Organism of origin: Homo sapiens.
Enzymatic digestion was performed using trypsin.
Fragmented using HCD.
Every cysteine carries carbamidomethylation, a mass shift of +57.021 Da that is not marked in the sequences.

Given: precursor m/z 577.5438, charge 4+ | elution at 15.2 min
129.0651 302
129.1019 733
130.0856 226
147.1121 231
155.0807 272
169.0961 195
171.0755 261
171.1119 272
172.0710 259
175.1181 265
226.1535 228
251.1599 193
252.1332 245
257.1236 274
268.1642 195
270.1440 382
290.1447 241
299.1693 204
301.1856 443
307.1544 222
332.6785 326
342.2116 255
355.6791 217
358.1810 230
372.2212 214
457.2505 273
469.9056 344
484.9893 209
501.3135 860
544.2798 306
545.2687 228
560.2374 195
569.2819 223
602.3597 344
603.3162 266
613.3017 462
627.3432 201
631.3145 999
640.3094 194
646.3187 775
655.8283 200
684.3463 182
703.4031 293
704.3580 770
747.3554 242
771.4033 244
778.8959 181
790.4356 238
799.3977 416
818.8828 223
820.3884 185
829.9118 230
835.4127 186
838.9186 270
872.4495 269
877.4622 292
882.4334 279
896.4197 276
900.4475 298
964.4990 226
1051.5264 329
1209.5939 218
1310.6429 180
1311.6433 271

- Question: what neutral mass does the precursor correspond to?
  First m/z − 1.00728, then × 4: 2306.146 Da.

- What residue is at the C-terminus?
  Lysine, symbol K.

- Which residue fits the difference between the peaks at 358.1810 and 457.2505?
  The distance between the peaks is 99.0695, which fits the residue mass of valine (V), 99.0684.

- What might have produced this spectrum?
  RSNVSSPATPTASSSSSTTPTRK
Certainty: secure

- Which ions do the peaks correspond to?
  631.31 b6
501.31 y4
704.36 y14(2+)
129.10 y1-H2O
613.30 b6-H2O
799.40 b8
270.14 internal PAT
602.36 y5
469.91 y14(3+)
1051.53 y10
544.28 b5
900.45 b9
703.40 y6
877.46 y8
882.43 y18(2+)
457.25 b4
1311.64 y13 iso1
838.92 y17(2+)
872.45 a9
603.32 a6
252.13 internal PAT-H2O
771.40 a8
790.44 y7
147.11 y1
829.91 y17-H2O(2+)
358.18 b3
130.09 y1-NH3
964.50 y9
307.15 b6-H2O(2+)
1209.59 y12
355.68 b7-H2O(2+)
655.83 y13(2+)
169.10 internal PA
251.16 y4(2+)
1310.64 y13

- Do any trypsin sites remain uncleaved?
  2 (after R1 and R22).

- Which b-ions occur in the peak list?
  b3, b4, b5, b6, b8 and b9.